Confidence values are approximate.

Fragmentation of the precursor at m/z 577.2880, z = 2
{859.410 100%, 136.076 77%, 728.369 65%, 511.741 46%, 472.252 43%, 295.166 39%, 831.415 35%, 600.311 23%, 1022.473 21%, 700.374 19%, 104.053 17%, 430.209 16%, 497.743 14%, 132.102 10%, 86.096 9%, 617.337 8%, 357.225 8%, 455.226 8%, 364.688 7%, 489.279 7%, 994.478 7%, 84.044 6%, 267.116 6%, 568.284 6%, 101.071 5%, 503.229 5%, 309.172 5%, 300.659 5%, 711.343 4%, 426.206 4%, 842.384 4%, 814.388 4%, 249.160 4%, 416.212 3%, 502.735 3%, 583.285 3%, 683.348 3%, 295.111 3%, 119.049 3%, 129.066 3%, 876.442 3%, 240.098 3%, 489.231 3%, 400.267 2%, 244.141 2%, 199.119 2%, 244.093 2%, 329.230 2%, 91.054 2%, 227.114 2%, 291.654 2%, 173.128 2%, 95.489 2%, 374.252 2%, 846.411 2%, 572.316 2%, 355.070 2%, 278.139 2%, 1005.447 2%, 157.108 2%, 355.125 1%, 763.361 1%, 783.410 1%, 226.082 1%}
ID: RSLDQQMYL
Conf.: 99%
Calculated mass: 1152.5597 Da
Precursor mass error: +1.5 ppm
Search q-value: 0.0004
Protein match: A-kinase anchor protein 1, mitochondrial (AKAP1, Q92667)
Residues: 737-745
Species: Homo sapiens
Neutral mass: 1152.561 Da
Residues the ladder does not order: R1-S2
Annotated peaks:
{859.410 100% b7, 136.076 77% imm(Y), 728.369 65% b6, 511.741 46% b8++, 472.252 43% b4, 295.166 39% y2, 831.415 35% a7, 600.311 23% b5, 1022.473 21% b8, 700.374 19% a6, 104.053 17% imm(M), 430.209 16% b7++, 497.743 14% none, 132.102 10% y1, 86.096 9% imm(L/I), 617.337 8% none, 357.225 8% b3, 455.226 8% b4-NH3, 364.688 7% b6++, 489.279 7% none, 994.478 7% a8, 84.044 6% imm(Q-NH3), 267.116 6% internal MY-CO, 568.284 6% prec-H2O++, 101.071 5% imm(Q), 503.229 5% b8-NH3++, 309.172 5% none, 300.659 5% b5++, 711.343 4% b6-NH3, 426.206 4% y3, 842.384 4% b7-NH3, 814.388 4% none, 249.160 4% none, 416.212 3% none, 502.735 3% b8-H2O++, 583.285 3% b5-NH3, 683.348 3% none, 295.111 3% internal MY, 119.049 3% none, 129.066 3% none, 876.442 3% none, 240.098 3% none, 489.231 3% none, 400.267 2% none, 244.141 2% b2, 199.119 2% none, 244.093 2% internal DQ, 329.230 2% a3, 91.054 2% none, 227.114 2% b2-NH3, 291.654 2% b5-H2O++, 173.128 2% none, 95.489 2% none, 374.252 2% none, 846.411 2% none, 572.316 2% a5, 355.070 2% none, 278.139 2% none, 1005.447 2% b8-NH3, 157.108 2% none, 355.125 1% none, 763.361 1% none, 783.410 1% none, 226.082 1% none}

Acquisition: Species of origin: Homo sapiens. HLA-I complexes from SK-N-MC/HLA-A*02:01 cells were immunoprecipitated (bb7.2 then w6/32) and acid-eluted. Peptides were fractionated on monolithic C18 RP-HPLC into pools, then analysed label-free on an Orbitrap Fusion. Experimental condition: run type: fraction series; strain: SK-N-MC expressing HLA-A*02:01; material: cells; health: Ewing sarcoma; treatment: interferon gamma; dose: 100 IU/mL; time: 24 h; extract: HLA class I peptides (bb7.2 immunoprecipitation); fraction: 10. Keep in mind that nobody digested this sample with a protease before measuring it. Instrument = Orbitrap Fusion; fragmentation = HCD.